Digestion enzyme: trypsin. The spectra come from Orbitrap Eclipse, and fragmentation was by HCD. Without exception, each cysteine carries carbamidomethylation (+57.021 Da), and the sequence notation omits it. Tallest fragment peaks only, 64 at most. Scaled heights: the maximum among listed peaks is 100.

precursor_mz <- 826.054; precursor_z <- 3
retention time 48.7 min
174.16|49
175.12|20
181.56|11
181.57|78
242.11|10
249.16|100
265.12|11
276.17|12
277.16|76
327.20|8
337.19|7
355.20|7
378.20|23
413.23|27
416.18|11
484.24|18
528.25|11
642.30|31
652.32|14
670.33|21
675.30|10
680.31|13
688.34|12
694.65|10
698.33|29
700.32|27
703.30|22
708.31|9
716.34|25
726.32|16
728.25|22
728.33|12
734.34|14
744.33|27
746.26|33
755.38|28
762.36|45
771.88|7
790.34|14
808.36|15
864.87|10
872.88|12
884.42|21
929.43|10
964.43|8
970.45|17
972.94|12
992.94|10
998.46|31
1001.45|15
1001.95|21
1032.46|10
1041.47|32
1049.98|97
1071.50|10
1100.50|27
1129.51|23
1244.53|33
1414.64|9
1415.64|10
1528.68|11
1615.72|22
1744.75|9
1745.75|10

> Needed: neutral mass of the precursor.
2475.140 Da, i.e. (m/z − 1.00728) × 3.

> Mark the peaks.
ion	m/z
y_1 +R	175.12
y_2 +T	276.17
y_3 +H	413.23
y_4 +D	528.25
y_5 +N	642.30
y_6 +L	755.38
y_7 +E	884.42
y_8 +N	998.46
y_9 +M	1129.51
y_10 +D	1244.53
y_11 +K[Acetyl]	1414.64
y_12 +N	1528.68
y_13 +S	1615.72
y_13^2	808.36
y_14 +E	1744.75
y_14^2	872.88
y_15^2 +L	929.43
y_16^2 +S	972.94
y_17^2 +G	1001.45
y_18^2 +P	1049.98
y_18^3	700.32
y_19^2 +T	1100.50
b_2 +IY	277.16
b_3 +T	378.20
b_18^2	1032.46
y_16-NH3^2	964.43
y_17-NH3^2	992.94
y_18-NH3^2	1041.47
a_2	249.16
internal-PGS	242.11
internal-YT	265.12
internal-PGSL	355.20
internal-PGSLE	484.24
y_17^2 M+1	1001.95
y_11 M+1	1415.64
y_14 M+1	1745.75

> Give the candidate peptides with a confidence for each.
- IYTPGSLESNK[Acetyl]DMNELNDHTR - 99%